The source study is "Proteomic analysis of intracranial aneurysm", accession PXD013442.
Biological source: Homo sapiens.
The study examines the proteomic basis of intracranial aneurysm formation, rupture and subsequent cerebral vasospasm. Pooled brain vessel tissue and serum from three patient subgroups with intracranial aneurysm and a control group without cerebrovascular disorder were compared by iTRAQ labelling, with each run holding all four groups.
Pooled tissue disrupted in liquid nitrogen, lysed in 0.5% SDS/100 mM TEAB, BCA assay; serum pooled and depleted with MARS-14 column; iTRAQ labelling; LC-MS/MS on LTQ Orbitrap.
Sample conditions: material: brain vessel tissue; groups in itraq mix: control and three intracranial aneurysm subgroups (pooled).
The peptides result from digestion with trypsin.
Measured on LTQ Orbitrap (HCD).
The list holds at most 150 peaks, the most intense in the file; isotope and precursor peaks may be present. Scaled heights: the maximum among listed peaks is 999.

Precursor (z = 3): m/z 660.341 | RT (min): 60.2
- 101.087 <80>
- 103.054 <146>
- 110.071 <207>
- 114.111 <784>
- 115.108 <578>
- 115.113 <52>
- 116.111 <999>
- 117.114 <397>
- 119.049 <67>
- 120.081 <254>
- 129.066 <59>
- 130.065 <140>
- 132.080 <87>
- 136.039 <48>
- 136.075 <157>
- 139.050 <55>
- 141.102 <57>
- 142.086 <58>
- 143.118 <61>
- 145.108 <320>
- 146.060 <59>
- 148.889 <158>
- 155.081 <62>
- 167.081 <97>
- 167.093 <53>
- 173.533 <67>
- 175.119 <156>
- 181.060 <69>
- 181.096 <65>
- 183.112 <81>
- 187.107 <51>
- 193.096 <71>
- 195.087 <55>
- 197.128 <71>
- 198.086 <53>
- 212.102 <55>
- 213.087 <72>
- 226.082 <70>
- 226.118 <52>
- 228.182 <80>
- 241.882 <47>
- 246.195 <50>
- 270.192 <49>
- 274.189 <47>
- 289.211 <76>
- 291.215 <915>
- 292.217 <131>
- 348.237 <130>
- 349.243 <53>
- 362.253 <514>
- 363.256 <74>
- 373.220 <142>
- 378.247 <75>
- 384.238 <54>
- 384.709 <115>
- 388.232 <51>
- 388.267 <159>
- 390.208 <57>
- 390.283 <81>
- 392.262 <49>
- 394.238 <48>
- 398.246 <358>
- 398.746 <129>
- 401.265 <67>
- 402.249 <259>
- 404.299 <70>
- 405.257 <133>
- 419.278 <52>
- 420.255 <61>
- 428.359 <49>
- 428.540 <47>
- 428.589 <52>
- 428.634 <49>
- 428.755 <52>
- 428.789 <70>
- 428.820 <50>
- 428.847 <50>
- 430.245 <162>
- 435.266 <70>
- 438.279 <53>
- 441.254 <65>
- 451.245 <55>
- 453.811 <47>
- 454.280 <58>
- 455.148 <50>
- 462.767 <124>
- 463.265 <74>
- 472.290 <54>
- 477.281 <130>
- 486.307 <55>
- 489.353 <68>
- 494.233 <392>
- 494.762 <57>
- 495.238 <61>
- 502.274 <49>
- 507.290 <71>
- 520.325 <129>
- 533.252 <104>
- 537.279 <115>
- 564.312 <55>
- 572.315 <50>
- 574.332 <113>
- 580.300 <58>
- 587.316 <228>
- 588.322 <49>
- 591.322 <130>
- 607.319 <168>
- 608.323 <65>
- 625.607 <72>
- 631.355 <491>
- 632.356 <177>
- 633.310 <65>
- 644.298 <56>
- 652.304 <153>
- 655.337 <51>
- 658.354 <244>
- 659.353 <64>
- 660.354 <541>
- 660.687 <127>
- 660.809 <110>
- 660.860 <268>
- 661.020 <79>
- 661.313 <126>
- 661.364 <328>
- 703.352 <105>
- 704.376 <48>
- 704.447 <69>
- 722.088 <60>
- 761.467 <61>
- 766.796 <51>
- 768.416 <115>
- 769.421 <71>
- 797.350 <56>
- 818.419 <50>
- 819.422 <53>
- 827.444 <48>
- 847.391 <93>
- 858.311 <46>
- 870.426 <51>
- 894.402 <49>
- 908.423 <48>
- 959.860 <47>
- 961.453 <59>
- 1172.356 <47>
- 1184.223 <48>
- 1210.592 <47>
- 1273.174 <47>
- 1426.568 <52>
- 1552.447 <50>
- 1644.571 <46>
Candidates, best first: {"[iTRAQ4plex]-IDVDAPDIDIHGPDAK[iTRAQ4plex]": "high"}
Calculated monoisotopic mass: 1978.0251 Da
Explained intensity: 45%
Bonds covered: 12 of 15
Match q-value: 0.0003
Source protein: Neuroblast differentiation-associated protein AHNAK (AHNAK, Q09666)
Protein's organism: Homo sapiens
Residues the ladder does not order: I1-D2, P6-D7, I8-D9
Ion assignments: 110.071 = immonium H, 114.111 = tag reporter, 115.108 = tag reporter, 115.113 = tag reporter, 116.111 = tag reporter, 117.114 = tag reporter, 145.108 = intact tag, 274.189 = y1-NH3, 291.215 = y1, 292.217 = y1 iso1, 362.253 = y2, 363.256 = y2 iso1, 373.220 = b2, 384.709 = y6^2, 441.254 = y7^2, 454.280 = b3-H2O, 472.290 = b3, 477.281 = y3, 574.332 = y4, 587.316 = b4, 588.322 = b4 iso1, 631.355 = y5, 632.356 = y5 iso1, 658.354 = b5, 659.353 = b5 iso1, 660.354 = parent^3, 660.687 = parent^3 iso1, 661.020 = parent^3 iso2, 703.352 = b12^2, 768.416 = y6, 769.421 = y6 iso1, 870.426 = b7